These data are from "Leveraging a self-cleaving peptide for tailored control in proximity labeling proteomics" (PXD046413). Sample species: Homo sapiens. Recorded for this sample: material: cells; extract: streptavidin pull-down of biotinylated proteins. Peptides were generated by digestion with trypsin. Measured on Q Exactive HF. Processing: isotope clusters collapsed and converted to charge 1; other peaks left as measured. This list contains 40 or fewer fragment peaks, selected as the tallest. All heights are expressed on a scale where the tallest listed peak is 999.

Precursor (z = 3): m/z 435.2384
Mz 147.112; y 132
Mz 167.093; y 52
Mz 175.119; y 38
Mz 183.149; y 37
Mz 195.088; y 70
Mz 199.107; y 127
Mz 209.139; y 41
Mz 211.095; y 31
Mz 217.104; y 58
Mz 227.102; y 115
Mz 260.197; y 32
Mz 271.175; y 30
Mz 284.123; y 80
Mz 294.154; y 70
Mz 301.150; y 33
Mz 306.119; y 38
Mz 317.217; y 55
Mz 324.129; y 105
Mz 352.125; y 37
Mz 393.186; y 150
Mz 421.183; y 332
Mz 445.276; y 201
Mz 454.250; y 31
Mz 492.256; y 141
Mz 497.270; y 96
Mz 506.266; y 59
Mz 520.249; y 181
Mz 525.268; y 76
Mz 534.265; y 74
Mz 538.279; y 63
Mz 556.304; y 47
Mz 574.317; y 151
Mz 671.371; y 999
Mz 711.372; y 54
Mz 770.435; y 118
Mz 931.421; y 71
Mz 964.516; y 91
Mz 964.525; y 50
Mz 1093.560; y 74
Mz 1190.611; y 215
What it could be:
1. LPEGHVPEGAGLK, 99%
Calculated mass: 1302.6932 Da; Mass error: +0.1 ppm; Matched intensity: 79%; Bond coverage: 11 of 12; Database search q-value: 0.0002; Protein match: Protein AHNAK2 (AHNAK2, Q8IVF2); Organism: Homo sapiens
Peak assignments: 147.112 y1+ | 167.093 GH-CO internal | 183.149 a2+ | 195.088 GH internal | 199.107 PE-CO internal | 227.102 PE internal | 260.197 y2+ | 284.123 PEG internal | 294.154 GHV internal | 306.119 EGH-H2O internal | 317.217 y3+ | 324.129 EGH internal | 421.183 PEGH internal | 445.276 y5+ | 454.250 y9++ | 520.249 PEGHV internal | 525.268 PEGAGL internal | 534.265 b5+ | 538.279 y11-H2O++ | 556.304 y6-H2O+ | 574.317 y6+ | 671.371 y7+ | 770.435 y8+ | 964.525 y10+ | 1093.560 y11+ | 1190.611 y12+